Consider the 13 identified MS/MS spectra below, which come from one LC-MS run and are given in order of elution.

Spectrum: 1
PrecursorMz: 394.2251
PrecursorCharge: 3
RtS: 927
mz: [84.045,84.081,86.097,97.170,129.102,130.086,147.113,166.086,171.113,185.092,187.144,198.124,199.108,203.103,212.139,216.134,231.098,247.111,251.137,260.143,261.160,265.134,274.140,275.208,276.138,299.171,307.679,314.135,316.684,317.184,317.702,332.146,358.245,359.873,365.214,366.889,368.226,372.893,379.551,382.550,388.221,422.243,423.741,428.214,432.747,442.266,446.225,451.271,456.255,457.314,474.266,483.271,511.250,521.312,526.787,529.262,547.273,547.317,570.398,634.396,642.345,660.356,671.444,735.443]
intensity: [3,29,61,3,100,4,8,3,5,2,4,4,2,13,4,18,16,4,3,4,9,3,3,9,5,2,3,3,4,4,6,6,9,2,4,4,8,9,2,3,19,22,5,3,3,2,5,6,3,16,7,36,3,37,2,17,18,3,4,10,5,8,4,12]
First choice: SKTETLVM[Oxidation]KK
Reliability: 0.99
Mass error: +0.1 ppm; Explained intensity: 91%; Bond coverage: 9 of 9; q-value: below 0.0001; Residues whose order the peaks leave open: none
Fragment annotation:
- y1, 147.113
- y2, 275.208
- y3, 422.243
- y4, 521.312
- y4^2, 261.160
- y5, 634.396
- y5^2, 317.702
- y6, 735.443
- y6^2, 368.226
- y7^2, 432.747
- y8^2, 483.271
- y9^2, 547.317
- y9^3, 365.214
- b2, 216.134
- b3, 317.184
- b4, 446.225
- b5, 547.273
- b5^2, 274.140
- b6, 660.356
- y1-H2O, 129.102
- y1-NH3, 130.086
- y3-CH4SO, 358.245
- y4-CH4SO, 457.314
- y5-CH4SO, 570.398
- y6-CH4SO, 671.444
- y7-H2O^2, 423.741
- y8-CH4SO^2, 451.271
- y8-H2O^2, 474.266
- b2-H2O, 198.124
- b2-NH3, 199.108
- b3-H2O, 299.171
- b4-H2O, 428.214
- b5-H2O, 529.262
- b5-H2O^2, 265.134
- b6-H2O, 642.345
- precursor-CH4SO^3, 372.893
- precursor-H2O^3, 388.221
- int TE-CO, 203.103
- int TE, 231.098
- int VM[Oxidation], 247.111
- int M[Oxidation]K, 276.138
- int TET-H2O, 314.135
- int TET, 332.146
- E-H2O immonium, 84.045
- K-NH3 immonium, 84.081
- L/I immonium, 86.097

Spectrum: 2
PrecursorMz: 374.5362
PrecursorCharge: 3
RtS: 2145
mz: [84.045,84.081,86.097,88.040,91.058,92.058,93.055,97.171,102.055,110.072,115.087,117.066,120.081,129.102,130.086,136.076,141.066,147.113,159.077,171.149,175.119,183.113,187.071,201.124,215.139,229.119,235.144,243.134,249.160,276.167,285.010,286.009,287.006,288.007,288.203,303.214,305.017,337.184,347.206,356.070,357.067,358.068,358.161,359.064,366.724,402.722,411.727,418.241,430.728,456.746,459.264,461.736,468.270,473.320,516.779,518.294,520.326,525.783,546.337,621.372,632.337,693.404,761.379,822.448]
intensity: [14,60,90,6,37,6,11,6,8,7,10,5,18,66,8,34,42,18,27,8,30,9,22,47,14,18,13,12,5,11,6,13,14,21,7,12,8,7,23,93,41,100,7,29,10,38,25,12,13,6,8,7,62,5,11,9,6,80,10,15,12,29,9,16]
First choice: ADIEFKDRK
Reliability: 0.99
Mass error: -0.8 ppm; Explained intensity: 48%; Bond coverage: 8 of 8; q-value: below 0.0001; Residues whose order the peaks leave open: none
Fragment annotation:
- y1, 147.113
- y2, 303.214
- y3, 418.241
- y4, 546.337
- y5, 693.404
- y5^2, 347.206
- y6, 822.448
- y6^2, 411.727
- y7^2, 468.270
- y8^2, 525.783
- b2, 187.071
- y1-H2O, 129.102
- y1-NH3, 130.086
- y6-H2O^2, 402.722
- y7-H2O^2, 459.264
- y8-H2O^2, 516.779
- a2, 159.077
- int DIE, 358.161
- int IEFK, 518.294
- E-H2O immonium, 84.045
- K-NH3 immonium, 84.081
- L/I immonium, 86.097
- D immonium, 88.040
- E immonium, 102.055
- F immonium, 120.081

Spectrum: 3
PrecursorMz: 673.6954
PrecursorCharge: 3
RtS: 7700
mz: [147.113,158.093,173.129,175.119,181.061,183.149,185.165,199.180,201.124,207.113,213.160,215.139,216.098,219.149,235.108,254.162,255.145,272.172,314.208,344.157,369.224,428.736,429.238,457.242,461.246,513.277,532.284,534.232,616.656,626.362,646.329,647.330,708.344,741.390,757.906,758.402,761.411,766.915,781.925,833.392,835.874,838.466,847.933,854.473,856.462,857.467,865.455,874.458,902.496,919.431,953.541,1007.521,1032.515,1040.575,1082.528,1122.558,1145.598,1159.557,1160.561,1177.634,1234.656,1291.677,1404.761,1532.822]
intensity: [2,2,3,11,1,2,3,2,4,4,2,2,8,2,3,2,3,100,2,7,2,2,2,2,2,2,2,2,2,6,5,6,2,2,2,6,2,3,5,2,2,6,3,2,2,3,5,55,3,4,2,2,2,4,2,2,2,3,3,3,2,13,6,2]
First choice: SQQLGGHSVLDIAGIRDPR
Reliability: 0.90
Mass error: -0.7 ppm; Explained intensity: 62%; Bond coverage: 8 of 18; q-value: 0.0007; Residues whose order the peaks leave open: S1-Q2, G5-H7, S8-L10, I12-D17
Fragment annotation:
- y1, 175.119
- y2, 272.172
- y15^2, 781.925
- y16^2, 838.466
- y17^2, 902.496
- b2, 216.098
- b3, 344.157
- b4, 457.242
- b7, 708.344
- b10, 1007.521
- b11, 1122.558
- b17^2, 874.458
- y1-NH3, 158.093
- y2-H2O, 254.162
- y2-NH3, 255.145
- b17-H2O^2, 865.455
- int VL-CO, 185.165
- int VL, 213.160

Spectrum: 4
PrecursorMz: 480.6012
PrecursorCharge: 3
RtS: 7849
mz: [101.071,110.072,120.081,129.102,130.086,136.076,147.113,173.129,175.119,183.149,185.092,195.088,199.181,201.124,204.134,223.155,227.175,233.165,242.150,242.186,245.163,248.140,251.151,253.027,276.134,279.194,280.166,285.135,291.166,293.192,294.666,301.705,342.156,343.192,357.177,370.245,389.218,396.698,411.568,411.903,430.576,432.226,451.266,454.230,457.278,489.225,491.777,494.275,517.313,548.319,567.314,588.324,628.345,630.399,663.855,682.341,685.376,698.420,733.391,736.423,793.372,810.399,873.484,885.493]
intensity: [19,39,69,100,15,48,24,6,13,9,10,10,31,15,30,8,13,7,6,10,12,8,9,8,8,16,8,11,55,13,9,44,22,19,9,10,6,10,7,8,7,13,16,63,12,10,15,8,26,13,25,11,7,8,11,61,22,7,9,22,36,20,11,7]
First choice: LKQFLQDLYSGK
Reliability: 0.99
Mass error: -0.2 ppm; Explained intensity: 57%; Bond coverage: 11 of 11; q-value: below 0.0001; Residues whose order the peaks leave open: none
Fragment annotation:
- y1, 147.113
- y2, 204.134
- y3, 291.166
- y4, 454.230
- y5, 567.314
- y6, 682.341
- y7, 810.399
- y11^2, 663.855
- b2, 242.186
- b3, 370.245
- b4, 517.313
- b5, 630.399
- b7, 873.484
- y1-H2O, 129.102
- y1-NH3, 130.086
- y7-NH3, 793.372
- y7-H2O^2, 396.698
- int LQ, 242.150
- int QF-CO, 248.140
- int QF, 276.134
- int LQD, 357.177
- int QFL, 389.218
- Q immonium, 101.071
- F immonium, 120.081
- Y immonium, 136.076

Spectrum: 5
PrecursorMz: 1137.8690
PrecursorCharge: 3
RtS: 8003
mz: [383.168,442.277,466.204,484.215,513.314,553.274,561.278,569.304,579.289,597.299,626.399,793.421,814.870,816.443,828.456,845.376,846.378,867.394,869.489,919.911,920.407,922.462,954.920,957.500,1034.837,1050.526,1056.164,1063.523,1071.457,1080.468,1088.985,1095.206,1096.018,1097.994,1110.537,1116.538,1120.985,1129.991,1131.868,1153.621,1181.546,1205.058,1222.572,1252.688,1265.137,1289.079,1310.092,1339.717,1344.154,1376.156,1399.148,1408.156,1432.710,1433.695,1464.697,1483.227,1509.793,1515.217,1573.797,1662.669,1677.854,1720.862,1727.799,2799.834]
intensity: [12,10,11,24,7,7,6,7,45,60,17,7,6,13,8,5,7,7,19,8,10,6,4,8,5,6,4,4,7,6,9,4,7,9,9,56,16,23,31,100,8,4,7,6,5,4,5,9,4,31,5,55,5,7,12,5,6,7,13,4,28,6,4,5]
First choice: SGTHTLPVEQGDM[Oxidation]QGHFSM[Oxidation]SVPVESDIAPVAR
Reliability: 0.99
Mass error: -0.6 ppm; Explained intensity: 79%; Bond coverage: 18 of 31; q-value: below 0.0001; Residues whose order the peaks leave open: S1-T3, P7-V8, G11-D12, M13-H16, S18-M19, P22-V23, S25-D26, P29-R32
Fragment annotation:
- y4, 442.277
- y5, 513.314
- y6, 626.399
- y8, 828.456
- y9, 957.500
- y11, 1153.621
- y12, 1252.688
- y13, 1339.717
- y15, 1573.797
- y16, 1720.862
- y22^2, 1181.546
- y24^2, 1310.092
- y26^2, 1408.156
- y27^2, 1464.697
- y28^2, 1515.217
- y29^3, 1056.164
- b4, 383.168
- b5, 484.215
- b6, 597.299
- b8, 793.421
- b9, 922.462
- b10, 1050.526
- b12, 1222.572
- b16^2, 846.378
- b17^2, 919.911
- b20^2, 1080.468
- b21^2, 1129.991
- y15-CH4SO, 1509.793
- y26-CH4SO^2, 1376.156
- y26-H2O^2, 1399.148
- y28-CH4SO^2, 1483.227
- b5-H2O, 466.204
- b6-H2O, 579.289
- b18-NH3^2, 954.920
- b20-H2O^2, 1071.457
- b21-H2O^2, 1120.985
- a6, 569.304
- precursor-CH4SO^3, 1116.538
- precursor-H2O^3, 1131.868
- b17^2+i, 920.407

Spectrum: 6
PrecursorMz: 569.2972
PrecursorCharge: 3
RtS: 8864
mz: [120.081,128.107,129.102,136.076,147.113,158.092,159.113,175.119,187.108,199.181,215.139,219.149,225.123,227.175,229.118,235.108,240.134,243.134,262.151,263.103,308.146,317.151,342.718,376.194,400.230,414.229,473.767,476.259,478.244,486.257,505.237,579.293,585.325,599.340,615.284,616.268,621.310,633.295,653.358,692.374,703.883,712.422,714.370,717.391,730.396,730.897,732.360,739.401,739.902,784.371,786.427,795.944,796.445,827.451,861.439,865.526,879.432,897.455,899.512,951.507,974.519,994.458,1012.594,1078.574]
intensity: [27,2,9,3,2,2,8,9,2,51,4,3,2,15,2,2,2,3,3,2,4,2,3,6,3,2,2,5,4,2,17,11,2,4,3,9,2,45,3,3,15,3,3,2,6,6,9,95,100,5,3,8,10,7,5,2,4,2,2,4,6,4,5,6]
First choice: IEKDLIDFVQENSR
Reliability: 0.99
Mass error: +0.9 ppm; Explained intensity: 30%; Bond coverage: 11 of 13; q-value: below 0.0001; Residues whose order the peaks leave open: I1-E2, K3-D4
Fragment annotation:
- y1, 175.119
- y2, 262.151
- y3, 376.194
- y4, 505.237
- y5, 633.295
- y5^2, 317.151
- y6, 732.360
- y7, 879.432
- y8, 994.458
- b2, 243.134
- b4, 486.257
- b5, 599.340
- b6, 712.422
- b7, 827.451
- b7^2, 414.229
- b8, 974.519
- y1-NH3, 158.092
- y5-H2O, 615.284
- y5-NH3, 616.268
- y5-H2O^2, 308.146
- b2-H2O, 225.123
- a2, 215.139
- F immonium, 120.081
Probably mixed in: LIATARPAAFITTMAR (3+), giving b2 227.175, y4 478.244, y5 579.293, y6 692.374, b9 865.526, b10 1012.594, y10 1078.574

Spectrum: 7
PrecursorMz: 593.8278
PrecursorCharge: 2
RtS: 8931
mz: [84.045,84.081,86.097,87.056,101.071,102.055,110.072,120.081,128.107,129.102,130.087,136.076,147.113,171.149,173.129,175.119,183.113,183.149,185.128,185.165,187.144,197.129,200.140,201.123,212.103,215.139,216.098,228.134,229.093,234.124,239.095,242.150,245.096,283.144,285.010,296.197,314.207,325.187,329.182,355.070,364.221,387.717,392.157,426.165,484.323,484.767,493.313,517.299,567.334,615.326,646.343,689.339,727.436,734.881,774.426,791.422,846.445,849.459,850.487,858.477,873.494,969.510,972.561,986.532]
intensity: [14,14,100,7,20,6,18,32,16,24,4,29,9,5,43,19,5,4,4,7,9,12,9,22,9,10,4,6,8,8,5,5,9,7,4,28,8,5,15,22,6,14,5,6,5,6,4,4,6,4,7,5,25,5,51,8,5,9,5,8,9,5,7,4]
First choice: SIQMPIADALK
Reliability: 0.99
Mass error: -1.4 ppm; Explained intensity: 42%; Bond coverage: 5 of 10; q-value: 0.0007; Residues whose order the peaks leave open: S1-I2, P5-I6, A7-L10
Fragment annotation:
- y1, 147.113
- y5, 517.299
- y7, 727.436
- y7^2, 364.221
- y8, 858.477
- y9, 986.532
- b2, 201.123
- b3, 329.182
- y1-H2O, 129.102
- y1-NH3, 130.087
- y3-NH3, 314.207
- y9-NH3, 969.510
- y9-H2O^2, 484.767
- b2-H2O, 183.113
- a2, 173.129
- Q-NH3 immonium, 84.045
- K-NH3 immonium, 84.081
- L/I immonium, 86.097
- Q immonium, 101.071

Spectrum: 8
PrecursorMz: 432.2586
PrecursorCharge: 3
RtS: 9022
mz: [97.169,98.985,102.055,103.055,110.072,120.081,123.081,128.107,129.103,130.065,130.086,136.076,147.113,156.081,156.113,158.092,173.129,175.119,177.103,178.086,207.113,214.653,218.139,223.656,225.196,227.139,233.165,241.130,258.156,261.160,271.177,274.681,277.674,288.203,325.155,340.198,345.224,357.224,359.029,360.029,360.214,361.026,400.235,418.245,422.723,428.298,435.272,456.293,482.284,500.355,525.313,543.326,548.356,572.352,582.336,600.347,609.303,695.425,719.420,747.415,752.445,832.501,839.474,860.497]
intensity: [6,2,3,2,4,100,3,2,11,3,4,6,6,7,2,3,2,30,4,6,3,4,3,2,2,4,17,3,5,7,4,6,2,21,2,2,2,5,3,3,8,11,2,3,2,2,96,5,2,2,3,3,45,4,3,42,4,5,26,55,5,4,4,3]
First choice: TRVVSGFIFLR
Reliability: 0.99
Mass error: -1.4 ppm; Explained intensity: 79%; Bond coverage: 9 of 10; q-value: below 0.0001; Residues whose order the peaks leave open: T1-R2
Fragment annotation:
- y1, 175.119
- y2, 288.203
- y3, 435.272
- y3^2, 218.139
- y4, 548.356
- y4^2, 274.681
- y5, 695.425
- y6, 752.445
- y7, 839.474
- b2, 258.156
- b3, 357.224
- b4, 456.293
- b5, 543.326
- b6, 600.347
- b7, 747.415
- b8, 860.497
- y1-NH3, 158.092
- y2-NH3, 271.177
- y3-NH3, 418.245
- b2-NH3, 241.130
- b3-NH3, 340.198
- b5-H2O, 525.313
- b6-H2O, 582.336
- a4, 428.298
- a6, 572.352
- a7, 719.420
- a8, 832.501
- int FI-CO, 233.165
- int FI, 261.160
- F immonium, 120.081

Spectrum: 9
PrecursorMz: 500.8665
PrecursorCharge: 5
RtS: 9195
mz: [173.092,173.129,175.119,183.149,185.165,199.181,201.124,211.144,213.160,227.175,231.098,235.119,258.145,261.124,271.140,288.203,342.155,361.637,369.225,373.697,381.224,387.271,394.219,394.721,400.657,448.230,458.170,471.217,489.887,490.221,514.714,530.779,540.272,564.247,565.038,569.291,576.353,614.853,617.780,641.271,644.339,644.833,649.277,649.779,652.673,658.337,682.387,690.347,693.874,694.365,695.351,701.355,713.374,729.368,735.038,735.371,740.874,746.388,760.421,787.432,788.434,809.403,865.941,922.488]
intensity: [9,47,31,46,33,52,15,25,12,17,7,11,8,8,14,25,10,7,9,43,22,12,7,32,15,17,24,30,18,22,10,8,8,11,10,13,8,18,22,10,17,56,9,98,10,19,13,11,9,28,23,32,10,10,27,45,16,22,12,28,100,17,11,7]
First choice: LLATEELLHSLRNDYKAQEEK
Reliability: 0.90
Mass error: -0.3 ppm; Explained intensity: 19%; Bond coverage: 9 of 20; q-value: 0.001; Residues whose order the peaks leave open: S10-D14, Y15-K21
Fragment annotation:
- y7^2, 448.230
- y12^2, 740.874
- y13^2, 809.403
- y14^2, 865.941
- y15^2, 922.488
- y16^3, 658.337
- y17^3, 701.355
- y18^3, 735.038
- b2, 227.175
- y2-H2O, 258.145
- a2, 199.181
- y18^3+i, 735.371

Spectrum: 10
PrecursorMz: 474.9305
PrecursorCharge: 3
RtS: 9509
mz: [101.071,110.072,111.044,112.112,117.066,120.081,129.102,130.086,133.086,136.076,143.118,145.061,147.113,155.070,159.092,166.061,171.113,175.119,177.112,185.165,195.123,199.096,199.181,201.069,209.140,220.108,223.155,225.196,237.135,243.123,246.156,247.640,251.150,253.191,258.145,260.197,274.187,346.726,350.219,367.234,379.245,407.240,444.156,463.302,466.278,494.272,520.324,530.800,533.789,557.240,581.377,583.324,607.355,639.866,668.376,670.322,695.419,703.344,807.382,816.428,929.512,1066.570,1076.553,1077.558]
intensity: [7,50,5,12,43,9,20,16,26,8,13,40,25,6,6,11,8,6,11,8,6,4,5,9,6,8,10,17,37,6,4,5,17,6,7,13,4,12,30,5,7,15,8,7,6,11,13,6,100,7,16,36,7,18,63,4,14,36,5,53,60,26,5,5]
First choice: SGLVHLLC[Nethylmaleimide]SQIK
Reliability: 0.99
Mass error: -0.3 ppm; Explained intensity: 75%; Bond coverage: 9 of 11; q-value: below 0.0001; Residues whose order the peaks leave open: C8-Q10
Fragment annotation:
- y1, 147.113
- y2, 260.197
- y5, 703.344
- y6, 816.428
- y7, 929.512
- y8, 1066.570
- y8^2, 533.789
- y9^2, 583.324
- y10^2, 639.866
- y11^2, 668.376
- b2, 145.061
- b3, 258.145
- b5, 494.272
- b5^2, 247.640
- b6, 607.355
- y1-H2O, 129.102
- y1-NH3, 130.086
- a2, 117.066
- a5, 466.278
- int GL-CO, 143.118
- int GL, 171.113
- int VH-CO, 209.140
- int HL-CO, 223.155
- int VH, 237.135
- int HL, 251.150
- int LVH, 350.219
- int GLVH, 407.240
- int C[Nethylmaleimide]SQ, 444.156
- int LVHL, 463.302
- int LC[Nethylmaleimide]SQ, 557.240
- Q immonium, 101.071
- H immonium, 110.072

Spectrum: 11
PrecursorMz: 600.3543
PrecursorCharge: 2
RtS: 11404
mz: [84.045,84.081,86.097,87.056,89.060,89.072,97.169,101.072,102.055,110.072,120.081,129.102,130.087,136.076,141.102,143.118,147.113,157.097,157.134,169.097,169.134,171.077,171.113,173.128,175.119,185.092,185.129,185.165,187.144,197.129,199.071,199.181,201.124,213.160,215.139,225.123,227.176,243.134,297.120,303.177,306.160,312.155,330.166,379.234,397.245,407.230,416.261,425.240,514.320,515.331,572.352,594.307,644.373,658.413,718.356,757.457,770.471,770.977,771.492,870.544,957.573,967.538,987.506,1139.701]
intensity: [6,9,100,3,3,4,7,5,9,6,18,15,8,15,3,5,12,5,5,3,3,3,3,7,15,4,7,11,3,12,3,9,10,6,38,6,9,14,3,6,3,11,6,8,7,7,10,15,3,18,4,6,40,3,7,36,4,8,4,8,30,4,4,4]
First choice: ELSLLEVIQR
Reliability: 0.99
Mass error: +1.6 ppm; Explained intensity: 65%; Bond coverage: 8 of 9; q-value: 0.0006; Residues whose order the peaks leave open: E1-L2
Fragment annotation:
- y1, 175.119
- y2, 303.177
- y3, 416.261
- y4, 515.331
- y5, 644.373
- y6, 757.457
- y6^2, 379.234
- y7, 870.544
- y8, 957.573
- b2, 243.134
- b3, 330.166
- b2-H2O, 225.123
- b3-H2O, 312.155
- b4-H2O, 425.240
- a1, 102.055
- a2, 215.139
- int LS-CO, 173.128
- int VI-CO, 185.165
- int LL-CO, 199.181
- int LS, 201.124
- int VI, 213.160
- int LL, 227.176
- E-H2O immonium, 84.045
- L/I immonium, 86.097
- Q immonium, 101.072

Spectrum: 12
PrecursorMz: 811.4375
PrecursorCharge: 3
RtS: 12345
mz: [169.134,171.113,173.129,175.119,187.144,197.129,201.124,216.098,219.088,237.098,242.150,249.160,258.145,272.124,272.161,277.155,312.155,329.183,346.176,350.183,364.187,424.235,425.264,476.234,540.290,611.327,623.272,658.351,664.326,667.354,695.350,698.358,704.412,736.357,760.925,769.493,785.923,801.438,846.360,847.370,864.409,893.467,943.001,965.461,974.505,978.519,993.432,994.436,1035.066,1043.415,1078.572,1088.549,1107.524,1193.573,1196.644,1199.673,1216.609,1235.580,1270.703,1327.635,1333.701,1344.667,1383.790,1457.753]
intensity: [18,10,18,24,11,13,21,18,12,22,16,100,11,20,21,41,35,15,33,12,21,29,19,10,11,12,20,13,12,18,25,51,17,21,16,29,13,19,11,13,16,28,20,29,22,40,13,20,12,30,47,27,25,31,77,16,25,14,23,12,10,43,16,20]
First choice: YLSIAVSQLIQQNYISADHLR
Reliability: 0.99
Mass error: +1.9 ppm; Explained intensity: 53%; Bond coverage: 16 of 20; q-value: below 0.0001; Residues whose order the peaks leave open: Y1-L2, S7-Q8, Y14-I15, H19-L20
Fragment annotation:
- y1, 175.119
- y3, 425.264
- y4, 540.290
- y5, 611.327
- y6, 698.358
- y8, 974.505
- y9, 1088.549
- y10, 1216.609
- y11, 1344.667
- y12, 1457.753
- y13^2, 785.923
- y15^2, 893.467
- y16^2, 943.001
- y17^2, 978.519
- y18^2, 1035.066
- y19^2, 1078.572
- b2, 277.155
- b3, 364.187
- y11-NH3, 1327.635
- y11-NH3^2, 664.326
- b3-H2O, 346.176
- b11-NH3, 1199.673
- a2, 249.160
- int AV, 171.113
- int LS-CO, 173.129
- int LS, 201.124
- int SQ, 216.098
- int QL, 242.150
- int AVS, 258.145
- int SIA, 272.161
- int SQL, 329.183

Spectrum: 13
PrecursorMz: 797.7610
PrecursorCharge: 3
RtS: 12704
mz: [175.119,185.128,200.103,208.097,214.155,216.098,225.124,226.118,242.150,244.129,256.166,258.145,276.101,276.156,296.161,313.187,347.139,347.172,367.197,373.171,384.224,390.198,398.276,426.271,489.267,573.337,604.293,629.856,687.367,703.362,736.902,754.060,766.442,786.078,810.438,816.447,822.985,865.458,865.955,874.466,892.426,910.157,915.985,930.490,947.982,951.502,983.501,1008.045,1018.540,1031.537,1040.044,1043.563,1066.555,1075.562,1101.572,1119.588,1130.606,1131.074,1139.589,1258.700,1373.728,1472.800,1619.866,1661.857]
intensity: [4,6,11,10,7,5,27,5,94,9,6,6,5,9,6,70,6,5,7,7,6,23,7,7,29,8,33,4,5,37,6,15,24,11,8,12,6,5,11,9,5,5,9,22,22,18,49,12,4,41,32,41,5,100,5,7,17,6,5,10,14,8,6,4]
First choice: LQALAM[Oxidation]QFVDKVTNLVDVNEK
Reliability: 0.99
Mass error: +4.0 ppm; Explained intensity: 88%; Bond coverage: 19 of 20; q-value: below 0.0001; Residues whose order the peaks leave open: E20-K21
Fragment annotation:
- y2, 276.156
- y3, 390.198
- y4, 489.267
- y5, 604.293
- y6, 703.362
- y7, 816.447
- y8, 930.490
- y9, 1031.537
- y10, 1130.606
- y11, 1258.700
- y11^2, 629.856
- y12, 1373.728
- y12^2, 687.367
- y13, 1472.800
- y13^2, 736.902
- y14, 1619.866
- y14^2, 810.438
- y15^2, 874.466
- y16^2, 947.982
- y17^2, 983.501
- y18^2, 1040.044
- y19^2, 1075.562
- y20^2, 1139.589
- b2, 242.150
- b3, 313.187
- b4, 426.271
- b9, 1018.540
- y2-H2O, 258.145
- y3-NH3, 373.171
- y15-H2O^2, 865.458
- y15-NH3^2, 865.955
- y16-CH4SO^2, 915.985
- y17-CH4SO^2, 951.502
- y18-CH4SO^2, 1008.045
- y19-CH4SO^2, 1043.563
- y19-H2O^2, 1066.555
- y20-NH3^2, 1131.074
- b2-NH3, 225.124
- b3-NH3, 296.161
- a2, 214.155
- a4, 398.276
- int AL, 185.128
- int QA, 200.103
- int TN, 216.098
- int DK, 244.129
- int ALA, 256.166
- int M[Oxidation]Q, 276.101
- int AM[Oxidation]Q, 347.139
- int QALA, 384.224

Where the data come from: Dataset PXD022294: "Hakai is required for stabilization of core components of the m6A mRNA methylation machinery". Sample from Drosophila melanogaster. Sample conditions: strain: S2R+; material: cells; genotype: control knockdown (lacZ dsRNA). The digestion used trypsin. Fragmentation was carried out by HCD, with Q Exactive Plus as the instrument.